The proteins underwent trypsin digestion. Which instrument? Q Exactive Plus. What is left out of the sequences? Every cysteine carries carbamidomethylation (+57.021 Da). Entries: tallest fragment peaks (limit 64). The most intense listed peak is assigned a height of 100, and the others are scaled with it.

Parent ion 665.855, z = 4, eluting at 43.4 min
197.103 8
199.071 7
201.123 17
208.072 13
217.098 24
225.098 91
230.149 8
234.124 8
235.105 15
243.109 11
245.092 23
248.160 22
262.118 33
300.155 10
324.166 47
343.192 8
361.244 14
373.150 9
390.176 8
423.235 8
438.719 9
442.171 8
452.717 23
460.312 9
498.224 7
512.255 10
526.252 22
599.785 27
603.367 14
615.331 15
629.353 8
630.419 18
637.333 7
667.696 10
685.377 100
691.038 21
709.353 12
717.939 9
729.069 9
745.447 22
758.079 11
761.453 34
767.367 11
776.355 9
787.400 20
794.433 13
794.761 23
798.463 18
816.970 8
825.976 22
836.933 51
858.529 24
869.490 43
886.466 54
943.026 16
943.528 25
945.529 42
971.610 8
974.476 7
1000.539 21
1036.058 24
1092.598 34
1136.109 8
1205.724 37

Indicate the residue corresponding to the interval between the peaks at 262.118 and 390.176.
The peaks are 128.058 apart, matching glutamine (Q) with residue mass 128.059.

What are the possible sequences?
FNQSLADFSESTKPHLIDGIVLTK, probability 0.99

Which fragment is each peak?
230.149: y2-H2O
234.124: a2
245.092: b2-NH3
248.160: y2
262.118: b2
300.155: int(LAD)
361.244: y3
373.150: b3-NH3
390.176: b3
460.312: y4
603.367: y11^2
630.419: y6
691.038: y19^3
717.939: y13^2
745.447: y7
761.453: y14^2
776.355: b7
816.970: y15-H2O^2
825.976: y15^2
858.529: y8
869.490: y16^2
943.026: y17^2
943.528: y17^2 M+1
971.610: y9
1000.539: y18^2
1036.058: y19^2
1092.598: y20^2
1136.109: y21^2
1205.724: y11

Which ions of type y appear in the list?
y2, y3, y4, y6, y7, y8, y9, y11, y13, y14, y15, y16, y17, y18, y19, y20 and y21.

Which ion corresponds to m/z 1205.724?
The peak at m/z 1205.724 belongs to y11, i.e. the last 11 residues (PHLIDGIVLTK), charge 1+.